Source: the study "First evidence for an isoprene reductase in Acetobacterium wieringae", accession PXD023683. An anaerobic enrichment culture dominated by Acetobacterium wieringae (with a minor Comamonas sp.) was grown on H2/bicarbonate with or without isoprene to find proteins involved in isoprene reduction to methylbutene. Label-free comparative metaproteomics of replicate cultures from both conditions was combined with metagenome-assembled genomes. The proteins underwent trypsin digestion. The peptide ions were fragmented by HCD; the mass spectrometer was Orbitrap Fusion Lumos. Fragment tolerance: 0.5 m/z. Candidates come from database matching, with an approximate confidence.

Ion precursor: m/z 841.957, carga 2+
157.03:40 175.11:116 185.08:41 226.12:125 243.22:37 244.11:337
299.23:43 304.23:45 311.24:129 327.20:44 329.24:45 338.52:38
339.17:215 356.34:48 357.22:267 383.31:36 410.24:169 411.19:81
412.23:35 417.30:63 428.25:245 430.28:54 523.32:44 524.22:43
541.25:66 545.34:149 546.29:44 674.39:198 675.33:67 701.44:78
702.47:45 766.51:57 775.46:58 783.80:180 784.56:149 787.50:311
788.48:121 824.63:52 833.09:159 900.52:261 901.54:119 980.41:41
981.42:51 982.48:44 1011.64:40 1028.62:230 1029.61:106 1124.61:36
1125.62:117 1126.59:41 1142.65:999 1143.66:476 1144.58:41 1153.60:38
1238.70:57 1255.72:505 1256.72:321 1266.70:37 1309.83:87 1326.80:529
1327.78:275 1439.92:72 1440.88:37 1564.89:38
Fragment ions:
175.11: y1
304.23: y2
417.30: y3
545.34: y4
674.39: y5
787.50: y6
900.52: y7
1028.62: y8
1142.65: y9
1255.72: y10
1326.80: y11
1439.92: y12
244.11: b2
357.22: b3
428.25: b4
541.25: b5
1266.70: b11
1011.64: y8-NH3
1124.61: y9-H2O
1125.62: y9-NH3
1309.83: y11-NH3
226.12: b2-H2O
339.17: b3-H2O
410.24: b4-H2O
523.32: b5-H2O
766.51: b7-NH3
329.24: a3
833.09: precursor-H2O^2
546.29: y4 iso1
675.33: y5 iso1
788.48: y6 iso1
901.54: y7 iso1
1029.61: y8 iso1
1126.59: y9-NH3 iso1
1143.66: y9 iso1
1256.72: y10 iso1
1327.78: y11 iso1
1440.88: y12 iso1
Candidates, best first:
1. ENIAINQLLEQLER: 99%
Monoisotopic mass: 1681.8999 Da | Backbone bonds with an ion: 12 of 13 | Neutral mass: 1681.899 Da | Residues the ladder does not order: E1-N2